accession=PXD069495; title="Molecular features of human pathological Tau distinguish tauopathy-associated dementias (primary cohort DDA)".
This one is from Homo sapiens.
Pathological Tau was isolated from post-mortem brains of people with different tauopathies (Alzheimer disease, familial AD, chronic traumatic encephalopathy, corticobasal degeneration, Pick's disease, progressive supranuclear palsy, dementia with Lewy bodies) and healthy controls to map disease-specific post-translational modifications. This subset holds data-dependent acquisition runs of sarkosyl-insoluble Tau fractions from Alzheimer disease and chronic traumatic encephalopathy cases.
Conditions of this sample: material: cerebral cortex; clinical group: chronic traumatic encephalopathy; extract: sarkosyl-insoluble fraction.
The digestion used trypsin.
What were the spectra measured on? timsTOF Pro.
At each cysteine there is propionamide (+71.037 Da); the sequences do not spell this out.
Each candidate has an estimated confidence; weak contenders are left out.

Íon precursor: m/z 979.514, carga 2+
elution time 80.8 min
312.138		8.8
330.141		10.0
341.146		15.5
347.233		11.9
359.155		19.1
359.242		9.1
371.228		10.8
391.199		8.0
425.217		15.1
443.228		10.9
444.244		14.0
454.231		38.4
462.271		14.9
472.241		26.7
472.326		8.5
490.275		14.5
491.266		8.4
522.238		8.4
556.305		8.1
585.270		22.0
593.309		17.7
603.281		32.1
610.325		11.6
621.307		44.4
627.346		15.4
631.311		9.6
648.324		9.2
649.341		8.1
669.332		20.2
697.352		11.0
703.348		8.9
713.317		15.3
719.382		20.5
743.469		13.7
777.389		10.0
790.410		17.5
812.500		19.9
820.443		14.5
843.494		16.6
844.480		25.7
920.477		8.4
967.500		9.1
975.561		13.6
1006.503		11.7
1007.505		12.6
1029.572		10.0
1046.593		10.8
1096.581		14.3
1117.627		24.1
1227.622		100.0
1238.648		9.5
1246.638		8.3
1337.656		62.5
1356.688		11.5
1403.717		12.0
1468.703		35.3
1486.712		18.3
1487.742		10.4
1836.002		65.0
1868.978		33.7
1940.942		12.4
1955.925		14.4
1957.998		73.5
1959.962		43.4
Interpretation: NQSLLASSEWPELRLSK (confidence 90%)
Elemental formula: C86H140N24O28
Matched intensity: 16%
From protein: Protein mono-ADP-ribosyltransferase PARP4 (PARP4, Q9UKK3)
Observed mass: 1957.013 Da
Residues the ladder does not order: N1-S3, S7-R14, L15-K17
Peaks accounted for: 347.233: y3; 330.141: b3; 443.228: b4; 556.305: b5; 627.346: b6; 1227.622: y10-NH3; 425.217: b4-H2O; 610.325: b6-NH3; 697.352: b7-NH3